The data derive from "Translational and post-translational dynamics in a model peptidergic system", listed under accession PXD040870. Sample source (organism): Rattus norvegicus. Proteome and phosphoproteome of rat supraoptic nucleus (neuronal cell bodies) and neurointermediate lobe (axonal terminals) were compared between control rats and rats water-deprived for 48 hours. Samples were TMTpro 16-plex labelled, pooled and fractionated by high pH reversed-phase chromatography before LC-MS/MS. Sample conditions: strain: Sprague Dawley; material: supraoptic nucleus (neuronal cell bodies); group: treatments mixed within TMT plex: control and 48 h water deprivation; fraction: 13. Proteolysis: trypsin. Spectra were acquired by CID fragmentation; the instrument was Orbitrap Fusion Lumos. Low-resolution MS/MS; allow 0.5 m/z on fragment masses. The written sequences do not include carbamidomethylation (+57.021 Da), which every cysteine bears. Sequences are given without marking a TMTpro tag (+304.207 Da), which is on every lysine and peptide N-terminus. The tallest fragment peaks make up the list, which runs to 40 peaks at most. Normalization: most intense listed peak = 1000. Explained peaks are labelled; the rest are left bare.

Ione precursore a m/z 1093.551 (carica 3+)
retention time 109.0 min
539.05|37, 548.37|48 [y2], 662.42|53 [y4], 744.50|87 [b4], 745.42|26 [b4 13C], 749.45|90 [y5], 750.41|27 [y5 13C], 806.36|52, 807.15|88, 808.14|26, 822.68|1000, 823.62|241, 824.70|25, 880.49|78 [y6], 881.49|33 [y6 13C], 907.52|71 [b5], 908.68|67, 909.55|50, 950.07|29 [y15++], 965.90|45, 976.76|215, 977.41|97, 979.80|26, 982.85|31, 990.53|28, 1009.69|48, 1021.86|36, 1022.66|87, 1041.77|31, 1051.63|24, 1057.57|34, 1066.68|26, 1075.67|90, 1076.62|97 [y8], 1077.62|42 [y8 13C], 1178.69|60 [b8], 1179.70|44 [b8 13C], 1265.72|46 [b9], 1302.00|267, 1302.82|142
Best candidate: VNLIYGTISDGCTEQSCPVMSGGPK
Assignment confidence: good, 90%
Could also be: none
Modified residues: only the fixed ones | Molecular formula: C127[13C]14H230N32[15N]4O46S3 | Calculated monoisotopic mass: 3277.6278 Da | Intensity explained: 23% | Cleavages seen: 10 of 24 | Residues the ladder does not order: V1-I4, G6-I8, G11-C17, P18-V19, P24-K25